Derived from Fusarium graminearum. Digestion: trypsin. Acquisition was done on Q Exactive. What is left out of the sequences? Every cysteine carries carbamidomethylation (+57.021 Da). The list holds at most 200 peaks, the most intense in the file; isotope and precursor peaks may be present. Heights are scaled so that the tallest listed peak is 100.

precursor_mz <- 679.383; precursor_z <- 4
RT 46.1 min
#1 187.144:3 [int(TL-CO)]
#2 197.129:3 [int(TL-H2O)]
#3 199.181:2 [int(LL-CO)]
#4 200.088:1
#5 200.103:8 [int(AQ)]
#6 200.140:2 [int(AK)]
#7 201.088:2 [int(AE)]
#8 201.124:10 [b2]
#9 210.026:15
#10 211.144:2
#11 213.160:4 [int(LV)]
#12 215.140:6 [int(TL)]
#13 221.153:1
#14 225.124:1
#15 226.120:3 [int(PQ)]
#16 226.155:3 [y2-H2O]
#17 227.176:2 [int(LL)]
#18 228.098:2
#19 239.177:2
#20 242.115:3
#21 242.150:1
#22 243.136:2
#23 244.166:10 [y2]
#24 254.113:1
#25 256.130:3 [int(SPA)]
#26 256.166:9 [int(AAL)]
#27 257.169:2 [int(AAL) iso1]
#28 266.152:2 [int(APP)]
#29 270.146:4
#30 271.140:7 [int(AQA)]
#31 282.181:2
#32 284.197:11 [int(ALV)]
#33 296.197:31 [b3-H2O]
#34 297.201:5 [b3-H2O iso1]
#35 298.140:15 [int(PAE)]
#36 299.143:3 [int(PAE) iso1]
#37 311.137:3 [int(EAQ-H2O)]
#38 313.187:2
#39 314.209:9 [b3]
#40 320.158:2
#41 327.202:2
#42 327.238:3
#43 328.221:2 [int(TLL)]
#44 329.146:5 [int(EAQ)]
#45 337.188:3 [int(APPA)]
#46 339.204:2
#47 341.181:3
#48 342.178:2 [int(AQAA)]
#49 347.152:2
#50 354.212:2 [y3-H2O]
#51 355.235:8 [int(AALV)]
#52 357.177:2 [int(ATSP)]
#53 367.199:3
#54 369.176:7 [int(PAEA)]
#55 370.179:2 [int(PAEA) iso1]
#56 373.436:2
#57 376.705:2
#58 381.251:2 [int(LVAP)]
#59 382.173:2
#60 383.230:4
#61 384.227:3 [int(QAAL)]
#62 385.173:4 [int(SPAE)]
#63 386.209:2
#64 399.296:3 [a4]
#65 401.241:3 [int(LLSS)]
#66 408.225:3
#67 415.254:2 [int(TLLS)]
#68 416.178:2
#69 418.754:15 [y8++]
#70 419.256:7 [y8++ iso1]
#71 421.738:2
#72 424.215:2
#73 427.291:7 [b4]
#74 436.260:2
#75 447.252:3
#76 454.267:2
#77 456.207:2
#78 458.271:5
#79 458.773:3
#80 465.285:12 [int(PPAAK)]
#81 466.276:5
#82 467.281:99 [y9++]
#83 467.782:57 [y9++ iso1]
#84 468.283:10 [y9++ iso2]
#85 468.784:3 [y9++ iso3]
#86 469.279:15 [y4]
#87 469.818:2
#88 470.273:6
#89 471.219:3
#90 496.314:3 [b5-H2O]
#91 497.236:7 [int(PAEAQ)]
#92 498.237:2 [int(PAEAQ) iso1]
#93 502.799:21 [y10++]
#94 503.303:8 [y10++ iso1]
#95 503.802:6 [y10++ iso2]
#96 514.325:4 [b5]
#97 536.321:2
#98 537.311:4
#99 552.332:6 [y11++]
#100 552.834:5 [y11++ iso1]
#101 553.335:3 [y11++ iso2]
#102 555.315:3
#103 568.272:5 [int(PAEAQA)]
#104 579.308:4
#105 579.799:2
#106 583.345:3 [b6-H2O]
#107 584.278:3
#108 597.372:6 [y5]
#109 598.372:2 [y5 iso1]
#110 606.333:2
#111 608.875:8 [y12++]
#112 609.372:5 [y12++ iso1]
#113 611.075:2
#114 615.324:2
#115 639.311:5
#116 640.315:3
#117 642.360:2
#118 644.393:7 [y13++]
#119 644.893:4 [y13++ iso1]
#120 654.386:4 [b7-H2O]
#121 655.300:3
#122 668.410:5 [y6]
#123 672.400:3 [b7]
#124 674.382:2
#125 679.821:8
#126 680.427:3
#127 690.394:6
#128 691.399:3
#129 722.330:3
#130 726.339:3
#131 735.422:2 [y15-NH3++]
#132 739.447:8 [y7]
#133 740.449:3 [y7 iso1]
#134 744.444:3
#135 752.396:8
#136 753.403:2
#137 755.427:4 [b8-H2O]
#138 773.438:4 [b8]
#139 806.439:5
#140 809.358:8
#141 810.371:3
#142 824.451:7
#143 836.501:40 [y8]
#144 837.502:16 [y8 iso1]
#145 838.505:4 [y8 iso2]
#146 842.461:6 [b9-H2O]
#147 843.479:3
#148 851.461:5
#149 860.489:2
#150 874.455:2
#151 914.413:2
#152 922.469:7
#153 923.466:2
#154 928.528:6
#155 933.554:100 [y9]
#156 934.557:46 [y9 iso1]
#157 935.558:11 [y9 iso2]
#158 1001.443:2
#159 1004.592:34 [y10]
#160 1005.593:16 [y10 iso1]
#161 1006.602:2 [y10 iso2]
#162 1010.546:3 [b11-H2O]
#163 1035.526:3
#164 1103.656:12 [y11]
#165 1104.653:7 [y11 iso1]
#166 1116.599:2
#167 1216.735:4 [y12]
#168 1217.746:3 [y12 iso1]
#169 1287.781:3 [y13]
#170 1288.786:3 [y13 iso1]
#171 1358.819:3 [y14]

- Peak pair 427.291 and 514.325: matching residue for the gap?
  The step is 87.034; serine (S) has residue mass 87.032 and matches it.

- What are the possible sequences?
  VTLLSSATSPAEAQAALVAPPAAKPQPK (prob. 0.99)

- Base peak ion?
  That peak, m/z 933.554, is y9: the last 9 residues (PPAAKPQPK), charge 1+.

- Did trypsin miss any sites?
  Count: 0.